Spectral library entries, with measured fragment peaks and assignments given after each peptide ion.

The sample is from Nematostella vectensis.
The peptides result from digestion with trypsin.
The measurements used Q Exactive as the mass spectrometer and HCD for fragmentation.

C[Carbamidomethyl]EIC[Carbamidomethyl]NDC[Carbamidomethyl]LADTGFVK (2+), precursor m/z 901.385
(129.103, 34) y1-H2O
(130.087, 9) y1-NH3
(133.043, 17) a1
(136.076, 8)
(147.113, 20) y1
(171.077, 4)
(175.120, 7)
(199.056, 5)
(199.072, 14)
(214.119, 7)
(227.140, 4)
(232.130, 10)
(242.186, 4)
(244.094, 4)
(244.130, 7)
(246.128, 8) internal IC[Carbamidomethyl]-CO
(246.182, 11) y2
(259.093, 14)
(260.197, 7)
(262.087, 34) a2
(274.123, 11) internal IC[Carbamidomethyl]
(276.158, 4)
(290.082, 100) b2
(328.117, 17)
(359.157, 8)
(375.171, 12) a3
(377.205, 9)
(385.156, 7) b3-H2O
(390.109, 7) internal C[Carbamidomethyl]ND
(403.166, 40) b3
(432.172, 9)
(441.201, 4)
(450.274, 16) y4
(458.228, 12)
(472.185, 4)
(490.289, 10)
(551.323, 24) y5
(563.199, 7) b4
(571.307, 6)
(587.305, 19)
(666.348, 23) y6
(674.336, 8)
(716.383, 10)
(737.388, 26) y7
(770.411, 4)
(772.928, 10)
(793.848, 8)
(795.373, 7)
(850.470, 10) y8
(882.415, 10)
(883.401, 7)
(892.971, 23)
(918.439, 8)
(1010.499, 18) y9
(1125.530, 16) y10
(1174.618, 4)
(1216.570, 7)
(1239.569, 28) y11
(1257.676, 7)
(1287.615, 7)
(1303.670, 16)
(1382.575, 7) y12-NH3
(1399.605, 46) y12
(1512.687, 17) y13
Match confidence: 0.99

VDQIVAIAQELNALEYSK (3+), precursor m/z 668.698
(143.118, 22) internal VA-CO
(147.077, 20)
(147.113, 26) y1
(157.134, 37) internal AI-CO
(159.092, 27)
(171.113, 12) internal VA
(183.077, 13)
(185.129, 25) internal AI
(185.165, 32) internal IV-CO
(187.108, 12) a2
(200.104, 60) internal AQ
(201.124, 24)
(213.161, 23) internal IV
(214.157, 9)
(215.103, 24) b2
(215.140, 27) internal EL-CO
(227.176, 21)
(229.119, 24)
(229.155, 11)
(233.166, 20)
(234.145, 36) y2
(243.134, 13) internal EL
(244.094, 29) internal DQ
(249.160, 26)
(258.107, 17) internal QE
(260.106, 12)
(261.161, 28)
(262.085, 9)
(277.156, 52)
(284.197, 29) internal IVA
(299.173, 13) internal LNA
(312.121, 10)
(317.939, 28)
(329.148, 41) internal AQE
(343.163, 89) b3
(355.234, 11) internal VAIA
(357.178, 34) internal DQI
(375.171, 10)
(397.211, 45) y3
(406.174, 12)
(424.227, 41)
(428.215, 21) internal ELNA
(442.228, 10) internal IAQE
(456.246, 40) b4
(508.245, 18) y4-H2O
(526.256, 43) y4
(527.282, 30)
(555.319, 9) b5
(588.803, 11) y10-H2O^2
(626.355, 59) b6
(627.348, 24)
(639.341, 44) y5
(640.363, 33)
(710.374, 33) y6
(711.395, 9)
(739.437, 31) b7
(824.418, 100) y7
(863.517, 9)
(902.492, 12)
(937.504, 46) y8
(1066.537, 45) y9
(1067.558, 26)
(1160.556, 9)
(1265.644, 27) y11
Match confidence: 0.99